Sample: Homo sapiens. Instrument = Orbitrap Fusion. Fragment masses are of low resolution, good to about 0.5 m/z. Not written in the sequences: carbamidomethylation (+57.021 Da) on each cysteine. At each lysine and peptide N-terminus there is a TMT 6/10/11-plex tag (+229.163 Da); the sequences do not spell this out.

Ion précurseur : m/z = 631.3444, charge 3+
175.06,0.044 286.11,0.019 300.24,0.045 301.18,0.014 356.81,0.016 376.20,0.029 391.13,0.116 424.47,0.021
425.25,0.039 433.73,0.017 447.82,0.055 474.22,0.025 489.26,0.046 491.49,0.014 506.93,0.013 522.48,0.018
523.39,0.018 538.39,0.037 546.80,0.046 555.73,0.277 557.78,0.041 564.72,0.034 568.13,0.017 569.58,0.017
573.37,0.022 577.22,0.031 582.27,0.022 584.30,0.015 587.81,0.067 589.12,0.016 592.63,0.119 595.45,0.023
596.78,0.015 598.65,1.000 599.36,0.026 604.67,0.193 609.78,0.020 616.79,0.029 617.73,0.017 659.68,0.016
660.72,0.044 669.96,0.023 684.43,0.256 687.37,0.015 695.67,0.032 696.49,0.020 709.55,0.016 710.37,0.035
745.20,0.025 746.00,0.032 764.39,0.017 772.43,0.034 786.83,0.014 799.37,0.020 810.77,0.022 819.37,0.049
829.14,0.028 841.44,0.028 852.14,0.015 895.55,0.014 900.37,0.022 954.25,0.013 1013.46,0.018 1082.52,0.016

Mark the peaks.
y1 = 175.06, b4²⁺ = 300.24, b6-H3PO4²⁺ or y7-H2O²⁺ = 391.13, b3-H2O = 425.25, b7-H3PO4²⁺ = 447.82, y4 = 474.22, b9-H3PO4²⁺ = 555.73, p-H3PO4³⁺ = 598.65, b4 = 599.36, b10-H3PO4²⁺ or b9²⁺ = 604.67, y6 = 684.43, b13-H3PO4²⁺ = 746.00, b14-H3PO4²⁺ = 810.77, y8 = 900.37

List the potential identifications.
AAARLS[+79.9663]LTDPLVAER, almost certain

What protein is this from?
Platelet glycoprotein Ib beta chain (GP1BB, P13224), residues 186 to 200.

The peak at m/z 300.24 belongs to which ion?
m/z 300.24 is b4²⁺: the first 4 residues (AAAR), charge 2+.

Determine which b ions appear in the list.
b4.